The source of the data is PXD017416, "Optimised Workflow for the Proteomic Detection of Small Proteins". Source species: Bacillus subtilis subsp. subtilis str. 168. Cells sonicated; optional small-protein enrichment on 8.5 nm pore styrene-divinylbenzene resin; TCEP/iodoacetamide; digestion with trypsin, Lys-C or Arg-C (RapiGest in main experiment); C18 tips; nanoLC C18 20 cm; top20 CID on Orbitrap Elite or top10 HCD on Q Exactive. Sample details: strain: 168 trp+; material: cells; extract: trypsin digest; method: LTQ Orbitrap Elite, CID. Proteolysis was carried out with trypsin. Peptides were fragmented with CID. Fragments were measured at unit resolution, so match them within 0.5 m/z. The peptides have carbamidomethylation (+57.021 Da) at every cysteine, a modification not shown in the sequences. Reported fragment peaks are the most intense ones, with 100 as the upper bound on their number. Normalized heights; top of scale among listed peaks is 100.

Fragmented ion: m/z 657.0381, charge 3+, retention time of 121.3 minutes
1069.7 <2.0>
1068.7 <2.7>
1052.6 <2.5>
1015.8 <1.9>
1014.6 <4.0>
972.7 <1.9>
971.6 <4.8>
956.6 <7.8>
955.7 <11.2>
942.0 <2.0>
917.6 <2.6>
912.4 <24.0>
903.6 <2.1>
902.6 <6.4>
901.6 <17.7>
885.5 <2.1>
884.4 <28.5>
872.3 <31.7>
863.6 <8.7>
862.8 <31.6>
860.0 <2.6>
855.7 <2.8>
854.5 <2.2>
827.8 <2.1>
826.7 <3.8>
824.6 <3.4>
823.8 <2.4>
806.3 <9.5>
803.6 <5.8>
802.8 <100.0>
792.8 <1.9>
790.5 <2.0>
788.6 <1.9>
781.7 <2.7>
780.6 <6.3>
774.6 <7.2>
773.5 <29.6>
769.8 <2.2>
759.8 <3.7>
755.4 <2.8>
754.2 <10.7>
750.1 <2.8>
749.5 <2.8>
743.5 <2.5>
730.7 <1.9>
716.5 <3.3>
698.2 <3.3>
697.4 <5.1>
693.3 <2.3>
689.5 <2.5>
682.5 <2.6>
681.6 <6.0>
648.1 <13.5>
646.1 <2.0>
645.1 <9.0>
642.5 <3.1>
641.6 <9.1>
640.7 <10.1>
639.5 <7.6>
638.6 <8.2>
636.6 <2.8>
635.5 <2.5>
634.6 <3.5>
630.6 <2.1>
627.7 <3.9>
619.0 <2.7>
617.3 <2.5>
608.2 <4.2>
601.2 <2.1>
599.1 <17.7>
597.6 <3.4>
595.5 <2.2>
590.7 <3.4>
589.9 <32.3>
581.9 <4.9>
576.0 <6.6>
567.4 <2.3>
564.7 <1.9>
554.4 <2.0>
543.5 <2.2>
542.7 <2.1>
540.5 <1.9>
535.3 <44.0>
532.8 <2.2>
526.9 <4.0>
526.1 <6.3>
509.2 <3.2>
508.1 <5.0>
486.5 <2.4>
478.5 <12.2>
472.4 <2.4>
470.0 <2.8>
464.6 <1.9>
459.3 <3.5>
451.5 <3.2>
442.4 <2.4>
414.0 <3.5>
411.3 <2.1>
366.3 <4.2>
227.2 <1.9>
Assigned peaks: y4 (472.4), y6 (716.5), y7 (773.5), y8 (901.6), y9 (1014.6), b8 (955.7), b8²⁺ (478.5), b9 (1068.7), b9²⁺ (535.3), b14²⁺ (806.3), b15²⁺ (862.8), b16²⁺ (912.4), b10-H2O²⁺ (589.9), b10²⁺ or y11-H2O²⁺ (599.1), y7 isotope (774.6), y8 isotope (902.6), b8 isotope (956.6), y9 isotope (1015.8), b9 isotope (1069.7)
Interpretation: (+26.02)-KYPLLNAEIQGDELIVK
ID confidence: 65%
Neutral mass: 1968.092 Da